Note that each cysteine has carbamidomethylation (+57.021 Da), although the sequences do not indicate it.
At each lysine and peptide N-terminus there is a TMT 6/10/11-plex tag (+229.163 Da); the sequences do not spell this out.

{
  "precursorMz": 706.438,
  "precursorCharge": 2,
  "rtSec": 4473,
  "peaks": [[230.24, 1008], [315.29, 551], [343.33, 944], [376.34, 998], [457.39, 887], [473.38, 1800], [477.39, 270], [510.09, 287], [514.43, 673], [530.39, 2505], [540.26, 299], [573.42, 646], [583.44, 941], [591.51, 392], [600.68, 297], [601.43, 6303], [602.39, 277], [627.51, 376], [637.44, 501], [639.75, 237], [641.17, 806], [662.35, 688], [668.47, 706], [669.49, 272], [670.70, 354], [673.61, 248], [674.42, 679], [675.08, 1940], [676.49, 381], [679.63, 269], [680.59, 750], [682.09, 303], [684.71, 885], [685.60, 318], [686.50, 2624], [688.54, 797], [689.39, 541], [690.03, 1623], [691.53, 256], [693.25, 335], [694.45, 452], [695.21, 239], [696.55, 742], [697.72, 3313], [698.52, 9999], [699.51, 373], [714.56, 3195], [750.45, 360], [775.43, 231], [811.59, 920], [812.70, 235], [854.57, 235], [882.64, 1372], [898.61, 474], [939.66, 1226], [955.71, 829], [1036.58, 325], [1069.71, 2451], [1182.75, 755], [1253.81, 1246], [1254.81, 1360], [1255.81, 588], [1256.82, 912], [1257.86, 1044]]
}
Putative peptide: INGSIPAGPK (secure, 99%)
PTMs: only the fixed ones
Chemical formula: C58[13C]8H112N14[15N]2O17
Calculated monoisotopic mass: 1410.8600 Da
Matched intensity: 65%
Backbone bonds with an ion: 7 of 9
Taxon: Homo sapiens
Peak annotations: y5 698.52; y4 or b4 601.43; precursor-H2O++ 697.72; b5 714.56; a5 686.50; y3 530.39; y9 1069.71; y2 473.38; b7 882.64; b8 939.66; y1 376.34; b1 343.33; b4-H2O or y4-H2O 583.44; y6 or b6 811.59; b2 457.39; y8 955.71; b5-H2O 696.55; b3 514.43; a4 573.42; a1 315.29; y7 898.61; y5 13C 699.51; b9 1036.58; a7 854.57

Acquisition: The biological source of the sample is Homo sapiens. Digestion: trypsin. MS instrument: Orbitrap Fusion Lumos | fragmentation: CID. The fragment scans are low resolution (about ±0.5 m/z).